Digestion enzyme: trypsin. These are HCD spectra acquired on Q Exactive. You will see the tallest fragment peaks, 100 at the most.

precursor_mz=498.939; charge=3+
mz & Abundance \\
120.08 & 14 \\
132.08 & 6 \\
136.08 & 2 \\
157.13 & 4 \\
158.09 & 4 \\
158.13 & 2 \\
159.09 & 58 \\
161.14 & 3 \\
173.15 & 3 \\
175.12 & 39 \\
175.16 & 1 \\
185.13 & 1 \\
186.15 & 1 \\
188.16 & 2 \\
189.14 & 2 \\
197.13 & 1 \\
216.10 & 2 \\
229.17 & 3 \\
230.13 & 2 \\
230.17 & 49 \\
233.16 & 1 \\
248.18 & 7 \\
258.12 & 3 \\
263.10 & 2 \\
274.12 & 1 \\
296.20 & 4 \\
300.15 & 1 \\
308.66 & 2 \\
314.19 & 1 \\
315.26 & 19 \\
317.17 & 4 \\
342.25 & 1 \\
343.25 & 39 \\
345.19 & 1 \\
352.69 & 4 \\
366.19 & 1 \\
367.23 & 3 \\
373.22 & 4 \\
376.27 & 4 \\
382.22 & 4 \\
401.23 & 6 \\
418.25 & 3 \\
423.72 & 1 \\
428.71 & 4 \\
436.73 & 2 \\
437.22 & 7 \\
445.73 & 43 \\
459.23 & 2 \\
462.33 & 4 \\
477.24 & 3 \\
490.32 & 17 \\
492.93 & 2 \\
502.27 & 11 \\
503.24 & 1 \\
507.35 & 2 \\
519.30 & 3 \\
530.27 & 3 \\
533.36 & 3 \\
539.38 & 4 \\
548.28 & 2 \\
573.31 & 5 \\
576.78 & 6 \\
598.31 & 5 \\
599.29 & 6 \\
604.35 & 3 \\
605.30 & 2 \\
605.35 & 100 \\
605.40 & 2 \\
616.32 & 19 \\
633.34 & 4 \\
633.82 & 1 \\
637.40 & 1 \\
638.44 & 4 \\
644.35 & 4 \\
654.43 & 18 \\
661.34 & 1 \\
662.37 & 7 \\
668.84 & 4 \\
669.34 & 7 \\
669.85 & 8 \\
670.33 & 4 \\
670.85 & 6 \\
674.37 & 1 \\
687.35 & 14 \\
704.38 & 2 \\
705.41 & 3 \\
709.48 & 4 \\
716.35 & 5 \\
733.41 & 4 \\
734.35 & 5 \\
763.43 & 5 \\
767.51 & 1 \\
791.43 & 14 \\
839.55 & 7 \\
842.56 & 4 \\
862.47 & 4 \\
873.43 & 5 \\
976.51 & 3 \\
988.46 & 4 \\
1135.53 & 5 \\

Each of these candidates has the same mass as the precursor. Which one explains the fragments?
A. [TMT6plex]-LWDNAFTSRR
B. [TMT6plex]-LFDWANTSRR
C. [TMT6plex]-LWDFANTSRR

Selected: B, [TMT6plex]-LFDWANTSRR. Matched b and y ion counts: 7 for A, 16 for B and 13 for C.

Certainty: 0.99
Labelled peaks: 120.08 = immonium F; 158.09 = y1-NH3; 159.09 = immonium W; 175.12 = y1; 216.10 = internal-NT; 230.13 = internal-WA-CO; 230.17 = intact tag; 258.12 = internal-WA; 263.10 = internal-FD; 308.66 = y5-NH3^2+; 314.19 = y2-NH3; 315.26 = a1; 317.17 = y5^2+; 343.25 = b1; 345.19 = internal-TSR; 352.69 = y6^2+; 401.23 = y3-NH3; 418.25 = y3; 436.73 = y7-H2O^2+; 437.22 = y7-NH3^2+; 445.73 = y7^2+; 459.23 = internal-NTSR; 462.33 = a2; 490.32 = b2; 492.93 = p-H2O^3+; 502.27 = y4-NH3; 503.24 = y8^2+; 519.30 = y4; 576.78 = y9^2+; 605.35 = b3; 616.32 = y5-NH3; 633.34 = y5; 687.35 = y6-NH3; 704.38 = y6; 763.43 = a4; 791.43 = b4; 862.47 = b5; 873.43 = y7-NH3; 976.51 = b6; 988.46 = y8-NH3; 1135.53 = y9-NH3